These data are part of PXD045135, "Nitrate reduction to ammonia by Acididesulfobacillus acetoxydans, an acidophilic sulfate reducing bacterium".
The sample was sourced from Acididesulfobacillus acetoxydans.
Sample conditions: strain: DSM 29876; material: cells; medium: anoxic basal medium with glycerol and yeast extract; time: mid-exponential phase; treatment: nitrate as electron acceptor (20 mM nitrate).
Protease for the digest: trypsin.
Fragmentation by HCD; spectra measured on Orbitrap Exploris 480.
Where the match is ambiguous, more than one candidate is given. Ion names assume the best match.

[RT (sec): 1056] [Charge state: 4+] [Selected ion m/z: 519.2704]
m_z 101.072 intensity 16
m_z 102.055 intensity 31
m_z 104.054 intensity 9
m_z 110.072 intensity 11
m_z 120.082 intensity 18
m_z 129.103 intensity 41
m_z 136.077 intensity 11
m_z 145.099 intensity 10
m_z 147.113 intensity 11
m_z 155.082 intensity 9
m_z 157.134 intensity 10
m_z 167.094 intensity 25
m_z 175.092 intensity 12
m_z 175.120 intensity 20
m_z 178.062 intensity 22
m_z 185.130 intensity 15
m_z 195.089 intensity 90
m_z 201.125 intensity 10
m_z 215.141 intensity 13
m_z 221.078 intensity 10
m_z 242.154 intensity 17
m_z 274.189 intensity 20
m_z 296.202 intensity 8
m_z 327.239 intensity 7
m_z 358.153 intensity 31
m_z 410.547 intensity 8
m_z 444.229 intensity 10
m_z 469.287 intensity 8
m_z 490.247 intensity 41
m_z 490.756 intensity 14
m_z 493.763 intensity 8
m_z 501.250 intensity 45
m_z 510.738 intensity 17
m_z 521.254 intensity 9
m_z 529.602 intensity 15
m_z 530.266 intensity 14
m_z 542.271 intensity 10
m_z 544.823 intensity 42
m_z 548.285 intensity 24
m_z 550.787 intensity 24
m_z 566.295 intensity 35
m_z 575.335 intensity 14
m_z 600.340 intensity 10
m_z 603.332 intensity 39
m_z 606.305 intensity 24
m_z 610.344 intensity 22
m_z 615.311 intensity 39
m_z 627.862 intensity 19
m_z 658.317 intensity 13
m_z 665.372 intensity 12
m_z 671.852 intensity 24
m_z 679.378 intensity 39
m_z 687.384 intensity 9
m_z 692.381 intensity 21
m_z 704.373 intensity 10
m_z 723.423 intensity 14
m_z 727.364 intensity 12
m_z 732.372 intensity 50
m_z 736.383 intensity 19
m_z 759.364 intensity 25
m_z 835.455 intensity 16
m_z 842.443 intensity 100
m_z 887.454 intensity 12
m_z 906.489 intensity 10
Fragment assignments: 175.120 = y_1 +R; 521.254 = y_4 +QMS; 658.317 = y_5 +H; 759.364 = y_6 +T; 887.454 = y_7 +K; 444.229 = y_7²⁺; 493.763 = y_8²⁺ +V; 550.787 = y_9²⁺ +N; 615.311 = y_10²⁺ +E; 410.547 = y_10³⁺; 671.852 = y_11²⁺ +I; 736.383 = y_12²⁺ +E; 490.247 = b_4; 603.332 = b_5 +L; 732.372 = b_6 +E; 542.271 = y_9-NH3²⁺; 606.305 = y_10-H2O²⁺; 727.364 = y_12-H2O²⁺; 575.335 = a_5; 101.072 = imm(Q); 102.055 = imm(E); 104.054 = imm(M); 110.072 = imm(H); 120.082 = imm(F)
Interpretation: RFEGLEIENVKTHQMSR
How sure: 99%
Calculated mass: 2073.0426 Da; Intensity explained: 36%; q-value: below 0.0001; From protein: Thioredoxin reductase (DEACI_2033, A0A8S0Y3M4); Position in protein: 328-344; Precursor neutral mass: 2073.052 Da